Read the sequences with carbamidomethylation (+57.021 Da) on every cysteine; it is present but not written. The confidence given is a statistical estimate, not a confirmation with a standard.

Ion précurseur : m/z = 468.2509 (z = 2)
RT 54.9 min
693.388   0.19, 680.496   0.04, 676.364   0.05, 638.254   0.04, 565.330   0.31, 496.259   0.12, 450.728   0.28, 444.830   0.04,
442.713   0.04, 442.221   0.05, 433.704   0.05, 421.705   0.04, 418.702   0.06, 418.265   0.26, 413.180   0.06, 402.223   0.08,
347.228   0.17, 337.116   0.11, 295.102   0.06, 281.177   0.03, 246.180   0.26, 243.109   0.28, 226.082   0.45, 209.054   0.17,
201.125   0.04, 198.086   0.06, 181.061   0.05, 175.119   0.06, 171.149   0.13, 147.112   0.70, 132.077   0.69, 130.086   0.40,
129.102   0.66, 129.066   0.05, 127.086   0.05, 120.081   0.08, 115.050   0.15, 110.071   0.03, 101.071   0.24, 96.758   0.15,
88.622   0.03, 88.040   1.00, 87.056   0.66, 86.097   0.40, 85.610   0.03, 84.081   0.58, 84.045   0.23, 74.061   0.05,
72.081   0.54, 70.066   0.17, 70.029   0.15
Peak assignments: 147.112 -> y1; 246.180 -> y2; 347.228 -> y3; 418.265 -> y4; 565.330 -> y5; 693.388 -> y6; 243.109 -> b2; 129.102 -> y1-H2O; 130.086 -> y1-NH3; 201.125 -> y4-NH3^2+; 676.364 -> y6-NH3; 402.223 -> y7-H2O^2+; 226.082 -> b2-NH3; 87.056 -> a1; 72.081 -> immonium V; 74.061 -> immonium T; 84.045 -> immonium Q-NH3; 84.081 -> immonium K-NH3; 101.071 -> immonium Q; 120.081 -> immonium F
Top hit: NQQFATVK
Assignment confidence: 99%
PTMs: none; Chemical formula: C41H66N12O13; Monoisotopic mass: 934.4872 Da; Intensity explained: 59%; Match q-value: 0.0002; Protein match: AB hydrolase-1 domain-containing protein (TRIADDRAFT_64295, B3S950); Order not fixed by the main ion series: N1-Q2

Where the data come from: Organism(s): Trichoplax sp. H2. Experimental condition: material: whole animals. Peptides were produced with trypsin as the protease. Fragmentation: HCD; instrument: Q Exactive.